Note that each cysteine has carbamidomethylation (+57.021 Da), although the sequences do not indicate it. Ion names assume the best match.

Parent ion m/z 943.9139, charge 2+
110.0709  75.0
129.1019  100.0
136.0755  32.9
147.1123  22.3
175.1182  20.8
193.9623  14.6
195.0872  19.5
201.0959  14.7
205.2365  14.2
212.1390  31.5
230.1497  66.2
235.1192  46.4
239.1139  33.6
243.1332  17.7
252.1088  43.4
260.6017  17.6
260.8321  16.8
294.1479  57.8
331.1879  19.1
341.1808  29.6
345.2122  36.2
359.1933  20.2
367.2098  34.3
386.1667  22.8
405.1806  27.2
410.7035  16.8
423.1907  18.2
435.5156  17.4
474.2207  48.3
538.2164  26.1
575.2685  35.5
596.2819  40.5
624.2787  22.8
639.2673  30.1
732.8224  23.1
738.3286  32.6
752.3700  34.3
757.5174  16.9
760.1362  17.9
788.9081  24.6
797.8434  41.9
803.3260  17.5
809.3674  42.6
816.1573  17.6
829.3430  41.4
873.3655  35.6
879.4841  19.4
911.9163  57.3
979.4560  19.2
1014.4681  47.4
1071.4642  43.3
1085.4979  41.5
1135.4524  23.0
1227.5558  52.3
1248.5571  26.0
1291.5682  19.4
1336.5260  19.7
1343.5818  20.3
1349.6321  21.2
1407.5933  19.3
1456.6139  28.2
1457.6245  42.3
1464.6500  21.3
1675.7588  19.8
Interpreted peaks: 147.1123 = y1 +K, 294.1479 = y2 +M(ox), 423.1907 = y3 +E, 538.2164 = y4 +D, 639.2673 = y5 +T, 873.3655 = y7 +AY, 1135.4524 = y9 +FD, 1291.5682 = y11 +GV, 829.3430 = y14 2+ +HND, 230.1497 = b2 +KT, 367.2098 = b3 +H, 596.2819 = b5 +ND, 752.3700 = b7 +GV, 1014.4681 = b9 +FD, 1085.4979 = b10 +A, 1248.5571 = b11 +Y, 1349.6321 = b12 +T, 1464.6500 = b13 +D, 732.8224 = b13 2+, 129.1019 = y1-H2O, 359.1933 = y3-CH4SO, 405.1806 = y3-H2O, 474.2207 = y4-CH4SO, 575.2685 = y5-CH4SO, 738.3286 = y6-CH4SO, 809.3674 = y7-CH4SO, 1071.4642 = y9-CH4SO, 1227.5558 = y11-CH4SO, 1456.6139 = y13-CH4SO, 212.1390 = b2-H2O, 911.9163 = precursor-CH4SO 2+, 239.1139 = internal-TH, 252.1088 = internal-HN, 386.1667 = internal-NDGV, 110.0709 = Imm-H, 136.0755 = Imm-Y, 1457.6245 = y13-CH4SO isotope
Candidate sequences:
  KTHNDGVFDAYTDEM(ox)K, 0.99
Molecular formula: C80H119N21O30S
Calculated mass: 1885.8152 Da
Precursor mass error: -1.1 ppm
Explained intensity: 71%
Backbone bonds with an ion: 11 of 15
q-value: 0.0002
Protein match: Formate acetyltransferase (pflB, A0A2D3N9C5)
Residues: 139-154
Species: Prevotella intermedia
Termini: one end was not made by the enzyme
Stretches of unproven order: K1-T2, N4-D5, G6-V7, F8-D9

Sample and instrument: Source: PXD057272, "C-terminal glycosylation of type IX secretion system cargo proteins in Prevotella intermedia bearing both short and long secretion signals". The biological source of the sample is Prevotella intermedia ATCC 25611 = DSM 20706. Experimental condition: strain: ATCC 25611; medium: brain-heart infusion and tryptic soy broth with hemin, vitamin K and cysteine; time: 24 h growth. Protease used: trypsin. Data acquired on Orbitrap Fusion Lumos.